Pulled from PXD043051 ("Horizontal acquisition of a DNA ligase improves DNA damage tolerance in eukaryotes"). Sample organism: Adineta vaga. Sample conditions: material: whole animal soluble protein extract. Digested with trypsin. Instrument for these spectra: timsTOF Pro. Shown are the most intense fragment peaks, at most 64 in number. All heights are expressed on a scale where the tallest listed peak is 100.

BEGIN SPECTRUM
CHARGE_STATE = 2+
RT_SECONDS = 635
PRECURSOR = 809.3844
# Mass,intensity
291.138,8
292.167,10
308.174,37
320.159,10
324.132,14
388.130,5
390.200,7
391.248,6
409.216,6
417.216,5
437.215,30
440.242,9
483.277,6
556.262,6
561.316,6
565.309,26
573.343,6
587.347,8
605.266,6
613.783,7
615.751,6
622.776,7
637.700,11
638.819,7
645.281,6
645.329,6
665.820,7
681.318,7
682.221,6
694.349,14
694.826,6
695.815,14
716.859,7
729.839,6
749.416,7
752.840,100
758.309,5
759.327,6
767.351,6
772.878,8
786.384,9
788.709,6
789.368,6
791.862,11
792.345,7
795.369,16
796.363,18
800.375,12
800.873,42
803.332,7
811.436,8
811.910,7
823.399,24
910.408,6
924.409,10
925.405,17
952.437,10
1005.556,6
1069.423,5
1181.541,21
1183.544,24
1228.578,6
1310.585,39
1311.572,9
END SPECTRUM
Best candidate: IH(+57.02)EKEEEFENTR
P(correct): 0.75
Alternatives: another sequence or form (prob. 0.25)
Neutral mass: 1616.754 Da
Peak assignments: {"752.840": "y11++", "800.873": "p-NH3++", "1310.585": "y10", "308.174": "b2", "437.215": "b3", "565.309": "b4", "823.399": "b6", "1181.541": "y9", "795.369": "y6", "324.132": "H(+57.02)E internal", "694.349": "b5", "800.375": "p-H2O++", "924.409": "y7", "952.437": "b7", "409.216": "a3"}